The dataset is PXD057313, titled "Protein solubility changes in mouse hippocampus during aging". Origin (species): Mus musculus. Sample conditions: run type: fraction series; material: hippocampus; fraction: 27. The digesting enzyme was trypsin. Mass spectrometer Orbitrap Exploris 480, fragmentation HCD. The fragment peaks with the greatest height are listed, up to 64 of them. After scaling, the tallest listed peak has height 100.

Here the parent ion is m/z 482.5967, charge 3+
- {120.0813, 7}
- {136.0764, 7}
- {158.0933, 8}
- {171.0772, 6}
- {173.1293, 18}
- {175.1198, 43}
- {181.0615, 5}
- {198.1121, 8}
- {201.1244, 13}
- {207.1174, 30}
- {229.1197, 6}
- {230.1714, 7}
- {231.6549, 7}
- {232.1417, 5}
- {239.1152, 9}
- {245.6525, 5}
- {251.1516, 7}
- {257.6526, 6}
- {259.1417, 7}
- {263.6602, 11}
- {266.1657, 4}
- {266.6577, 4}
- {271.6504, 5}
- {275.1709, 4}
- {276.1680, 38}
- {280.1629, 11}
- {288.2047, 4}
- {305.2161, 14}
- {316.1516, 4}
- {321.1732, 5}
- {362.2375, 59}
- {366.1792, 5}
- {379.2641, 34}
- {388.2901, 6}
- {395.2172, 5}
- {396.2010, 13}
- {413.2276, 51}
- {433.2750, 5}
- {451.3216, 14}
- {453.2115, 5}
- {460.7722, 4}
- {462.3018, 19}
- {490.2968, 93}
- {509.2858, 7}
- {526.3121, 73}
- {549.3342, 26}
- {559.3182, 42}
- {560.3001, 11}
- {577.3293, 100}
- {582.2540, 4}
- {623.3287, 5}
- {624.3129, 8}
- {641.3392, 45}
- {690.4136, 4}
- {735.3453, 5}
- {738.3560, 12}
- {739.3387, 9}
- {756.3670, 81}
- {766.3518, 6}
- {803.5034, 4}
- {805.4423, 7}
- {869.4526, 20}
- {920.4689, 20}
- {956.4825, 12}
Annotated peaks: 158.0933 -> y1-17; 173.1293 -> internal SL-28; 175.1198 -> y1; 198.1121 -> y3-18^2; 201.1244 -> internal SL; 207.1174 -> y3^2; 229.1197 -> internal LD; 239.1152 -> internal HT; 251.1516 -> internal LH; 259.1417 -> y2-17; 263.6602 -> y4^2; 276.1680 -> y2; 305.2161 -> cleaved tag; 316.1516 -> internal SLD; 321.1732 -> y5^2; 362.2375 -> b1; 366.1792 -> internal DLH; 395.2172 -> y3-18; 396.2010 -> y3-17; 413.2276 -> y3; 462.3018 -> a2; 490.2968 -> b2; 509.2858 -> y4-17; 526.3121 -> y4; 549.3342 -> a3; 559.3182 -> b3-18; 560.3001 -> b3-17; 577.3293 -> b3; 623.3287 -> y5-18; 624.3129 -> y5-17; 641.3392 -> y5; 690.4136 -> b4; 738.3560 -> y6-18; 739.3387 -> y6-17; 756.3670 -> y6; 805.4423 -> b5; 869.4526 -> y7; 920.4689 -> b6; 956.4825 -> y8
Top hit: [+304.2071]-GQSLDDLHTR (99%)
PTMs: a TMTpro tag on the N-terminus | Calculated mass: 1444.7595 Da | Precursor mass error: +6.1 ppm | Matched intensity: 84% | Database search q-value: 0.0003 | Organism: Mus musculus | Precursor neutral mass: 1444.768 Da | Order not fixed by the main ion series: none